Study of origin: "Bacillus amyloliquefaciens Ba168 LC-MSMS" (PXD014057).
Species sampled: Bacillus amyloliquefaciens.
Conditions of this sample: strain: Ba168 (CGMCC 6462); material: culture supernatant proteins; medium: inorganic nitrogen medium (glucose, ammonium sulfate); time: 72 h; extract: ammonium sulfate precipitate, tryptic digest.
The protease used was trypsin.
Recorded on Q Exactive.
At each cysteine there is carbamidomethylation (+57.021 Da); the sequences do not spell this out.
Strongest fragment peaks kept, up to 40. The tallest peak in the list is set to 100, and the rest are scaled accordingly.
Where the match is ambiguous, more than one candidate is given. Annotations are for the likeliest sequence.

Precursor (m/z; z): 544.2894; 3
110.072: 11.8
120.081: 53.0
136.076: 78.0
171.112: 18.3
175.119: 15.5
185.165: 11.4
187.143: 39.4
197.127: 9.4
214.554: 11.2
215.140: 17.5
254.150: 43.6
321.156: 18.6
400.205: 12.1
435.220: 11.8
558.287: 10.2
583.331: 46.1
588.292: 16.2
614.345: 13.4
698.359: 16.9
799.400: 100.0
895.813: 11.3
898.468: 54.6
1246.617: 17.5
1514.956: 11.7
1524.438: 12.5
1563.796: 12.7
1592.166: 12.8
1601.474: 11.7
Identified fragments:
175.119	y1 +R
583.331	y5
698.359	y6 +D
799.400	y7 +T
400.205	y7^2
898.468	y8 +V
588.292	y11^2 +GGY
1246.617	y12 +A
171.112	b2 +IG
254.150	b3-H2O
187.143	internal-TI-CO
197.127	internal-TI-H2O
215.140	internal-TI
110.072	Imm-H
136.076	Imm-Y
Hits:
1. IGTIAGGYVTDGHITR (confident)
Molecular formula: C71H115N21O23; Monoisotopic mass: 1629.8475 Da; Precursor error: -0.7 ppm; Intensity explained: 71%; Backbone bonds with an ion: 8 of 15; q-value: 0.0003